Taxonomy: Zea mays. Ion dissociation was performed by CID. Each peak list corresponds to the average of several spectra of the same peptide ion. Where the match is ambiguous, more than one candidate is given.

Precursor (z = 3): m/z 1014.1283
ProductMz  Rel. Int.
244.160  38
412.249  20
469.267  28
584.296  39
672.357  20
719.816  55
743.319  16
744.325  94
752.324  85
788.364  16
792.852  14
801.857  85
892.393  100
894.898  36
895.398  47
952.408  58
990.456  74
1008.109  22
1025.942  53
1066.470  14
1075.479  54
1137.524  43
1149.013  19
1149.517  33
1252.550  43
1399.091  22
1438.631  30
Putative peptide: EISSVRPEEMTDEVWDFVFC(cam)DGPAPK
Match confidence: good, 90%
Alternatives: nothing close
PTMs: carbamidomethylation on C20; Chemical formula: C134H198N32O45S2; Theoretical neutral mass: 3039.3630 Da; Intensity explained: 90%; Order taken from the database: E1-R6, P7-E13, P23-A24, P25-K26
Assignments: y2 (244.160), y4 (412.249), y5 (469.267), y6 (584.296), b6 (672.357), y12²⁺ (719.816), b13-H2O²⁺ (743.319), y7 (744.325), b13²⁺ (752.324), b14-H2O²⁺ (792.852), b14²⁺ (801.857), b15²⁺ (894.898), b15²⁺ isotope (895.398), b16²⁺ (952.408), y9 (990.456), p-H2O³⁺ (1008.109), b17²⁺ (1025.942), b18-H2O²⁺ (1066.470), b18²⁺ (1075.479), y10 (1137.524), b19²⁺ (1149.013), b19²⁺ isotope (1149.517), y11 (1252.550), b24²⁺ (1399.091), y12 (1438.631)